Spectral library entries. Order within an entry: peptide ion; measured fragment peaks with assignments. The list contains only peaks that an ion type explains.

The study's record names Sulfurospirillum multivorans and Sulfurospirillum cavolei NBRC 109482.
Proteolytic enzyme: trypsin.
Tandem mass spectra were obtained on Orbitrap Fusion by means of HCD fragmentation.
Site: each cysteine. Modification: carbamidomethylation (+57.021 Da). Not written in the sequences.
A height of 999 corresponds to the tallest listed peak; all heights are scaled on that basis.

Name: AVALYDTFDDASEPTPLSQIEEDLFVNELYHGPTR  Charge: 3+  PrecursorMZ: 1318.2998
(136.08,96) "Y immonium"
(143.12,168) "a2"
(171.11,384) "b2"
(185.13,76) "int AL"
(242.15,999) "b3"
(327.24,192) "a4"
(348.19,70) "int ALY"
(355.23,366) "b4"
(380.14,78) "int YDT"
(392.18,86) "int LYD"
(430.24,399) "y4"
(463.22,97) "int ALYD"
(490.30,90) "a5"
(518.30,110) "b5"
(567.30,255) "y5"
(633.32,77) "b6"
(666.84,83) "y11++"
(730.36,209) "y6"
(734.37,102) "b7"
(843.45,120) "y7"
(1074.02,102) "y18++"
(1086.53,255) "y9"
(1179.09,379) "y20++"
(1185.60,134) "y10"
(1269.64,99) "y22-NH3++"
(1278.14,554) "y22++"
(1278.64,975) "y22++ isotope"
(1332.67,100) "y11"
(1333.67,171) "y23-H2O++"
(1386.18,209) "y24++"
(1421.70,101) "y25++"
(1422.20,202) "y25++ isotope"
(1445.75,70) "y12"
(1536.72,92) "y27++"
Match confidence: very high, 99%

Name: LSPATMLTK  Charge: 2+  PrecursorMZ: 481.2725
(129.10,60) "y1-H2O"
(130.09,37) "y1-NH3"
(141.10,117) "int PA-CO"
(147.11,83) "y1"
(157.10,25) "int SP-CO"
(169.10,121) "int PA"
(173.13,302) "a2"
(185.09,15) "int SP"
(201.12,199) "b2"
(230.15,21) "y2-H2O"
(233.10,19) "int TM"
(248.16,89) "y2"
(252.13,29) "int PAT-H2O"
(270.14,77) "int PAT"
(346.18,21) "int TML"
(361.24,62) "y3"
(372.21,144) "y7-H2O++"
(381.21,999) "y7++"
(401.19,101) "int PATM"
(424.73,33) "y8++"
(492.29,63) "y4"
(514.27,72) "int PATML"
(575.32,15) "y5-H2O"
(593.33,305) "y5"
(615.32,36) "int PATMLT"
(646.36,39) "y6-H2O"
(664.37,373) "y6"
(743.41,33) "y7-H2O"
(761.42,505) "y7"
(848.46,76) "y8"
Match confidence: very high, 99%

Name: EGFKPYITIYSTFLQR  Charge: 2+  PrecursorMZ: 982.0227
(120.08,429) "F immonium"
(136.08,186) "Y immonium"
(175.12,102) "y1"
(187.07,143) "b2"
(261.12,107) "int PY"
(276.17,275) "int FK"
(316.13,62) "b3-H2O"
(334.14,136) "b3"
(374.21,65) "int PYI"
(751.41,111) "y6"
(815.45,98) "y13++"
(835.44,59) "b7"
(914.47,216) "y7"
(973.02,215) "precursor-H2O++"
(973.52,301) "precursor-H2O++ isotope"
(1027.56,123) "y8"
(1128.61,343) "y9"
(1241.69,139) "y10"
(1404.75,96) "y11"
(1501.81,999) "y12"
Match confidence: very high, 99%